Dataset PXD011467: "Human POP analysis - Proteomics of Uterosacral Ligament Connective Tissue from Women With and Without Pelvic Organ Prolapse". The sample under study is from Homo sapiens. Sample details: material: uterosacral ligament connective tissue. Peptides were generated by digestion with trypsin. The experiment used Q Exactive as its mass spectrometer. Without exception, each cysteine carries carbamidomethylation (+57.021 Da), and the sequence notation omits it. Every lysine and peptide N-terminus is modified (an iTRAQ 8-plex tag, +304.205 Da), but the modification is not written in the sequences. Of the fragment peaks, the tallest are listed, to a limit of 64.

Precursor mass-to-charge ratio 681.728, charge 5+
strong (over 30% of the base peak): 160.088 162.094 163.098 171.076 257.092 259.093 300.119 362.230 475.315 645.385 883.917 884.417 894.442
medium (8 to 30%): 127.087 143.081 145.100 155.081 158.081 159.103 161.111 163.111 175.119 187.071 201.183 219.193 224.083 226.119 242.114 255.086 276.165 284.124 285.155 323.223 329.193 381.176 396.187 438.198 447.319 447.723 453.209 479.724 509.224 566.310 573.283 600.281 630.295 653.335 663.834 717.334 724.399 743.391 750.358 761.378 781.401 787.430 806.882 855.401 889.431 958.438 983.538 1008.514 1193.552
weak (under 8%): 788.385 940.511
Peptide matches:
- GLP(ox)GPP(ox)GAP(ox)GPQGFQGPP(ox)GEPGEP(ox)GASGPM(ox)GPR: 15%
- GLP(ox)GPP(ox)GAP(ox)GPQGFQGPPGEP(ox)GEP(ox)GASGPM(ox)GPR: 15%
Marked peaks for the leading candidate: 175.119 = y1, 242.114 = internal P(ox)GA, 284.124 = internal GEP, 300.119 = internal P(ox)GE, 329.193 = y3, 362.230 = b1, 381.176 = internal P(ox)GPP(ox), 396.187 = internal P(ox)GPQ, 438.198 = internal P(ox)GPP(ox)G, 447.319 = a2, 447.723 = y10-CH4SO^2, 453.209 = internal P(ox)GPQG, 475.315 = b2, 479.724 = y10^2, 573.283 = y5, 630.295 = y6, 645.385 = b4, 653.335 = y7-CH4SO, 717.334 = y7, 788.385 = y8, 894.442 = y10-CH4SO, 958.438 = y10, 983.538 = b8